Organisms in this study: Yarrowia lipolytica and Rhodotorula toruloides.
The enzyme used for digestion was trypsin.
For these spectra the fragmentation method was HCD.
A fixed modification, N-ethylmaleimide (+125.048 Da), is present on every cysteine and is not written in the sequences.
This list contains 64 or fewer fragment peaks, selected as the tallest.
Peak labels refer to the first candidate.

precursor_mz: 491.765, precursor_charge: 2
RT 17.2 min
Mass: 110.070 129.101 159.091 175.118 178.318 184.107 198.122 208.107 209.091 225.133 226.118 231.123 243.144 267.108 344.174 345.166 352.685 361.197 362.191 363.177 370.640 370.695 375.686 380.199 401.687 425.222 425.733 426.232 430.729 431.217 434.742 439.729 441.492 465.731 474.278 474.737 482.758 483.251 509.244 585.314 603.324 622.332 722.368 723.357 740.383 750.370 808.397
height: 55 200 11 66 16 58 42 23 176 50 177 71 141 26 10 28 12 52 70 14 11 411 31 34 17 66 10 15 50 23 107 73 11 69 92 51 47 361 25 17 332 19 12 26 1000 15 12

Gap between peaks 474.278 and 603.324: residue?
gap=129.046; residue=glutamate (E); residue mass=129.043

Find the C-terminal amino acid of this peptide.
Residue: arginine (R).

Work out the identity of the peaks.
175.118 (y1 +R), 361.197 (y2 +W), 474.278 (y3 +I), 603.324 (y4 +E), 740.383 (y5 +H), 370.695 (y5++), 434.742 (y6++ +K), 243.144 (b2 +NK), 380.199 (b3 +H), 509.244 (b4 +E), 622.332 (b5 +I), 808.397 (b6 +W), 344.174 (y2-NH3), 585.314 (y4-H2O), 722.368 (y5-H2O), 723.357 (y5-NH3), 425.733 (y6-H2O++), 426.232 (y6-NH3++), 225.133 (b2-H2O), 226.118 (b2-NH3), 362.191 (b3-H2O), 363.177 (b3-NH3), 482.758 (parent-H2O++), 483.251 (parent-NH3++), 267.108 (internal HE), 110.070 (imm. H), 159.091 (imm. W)

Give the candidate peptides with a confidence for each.
NKHEIWR (confident, 99%)

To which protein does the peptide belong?
40S ribosomal protein s9 (Rt10032_c15g5568, A0A511KMH1, Rhodotorula toruloides), residues 39 to 45; number of other genes with the same peptide: 2.

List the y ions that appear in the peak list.
y1, y2, y3, y4, y5 and y6.

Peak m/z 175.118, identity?
Ion y1 is the peak at m/z 175.118: the last residue (R), charge 1+.

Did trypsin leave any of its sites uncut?
Cleavage did not occur after K2; the total is 1.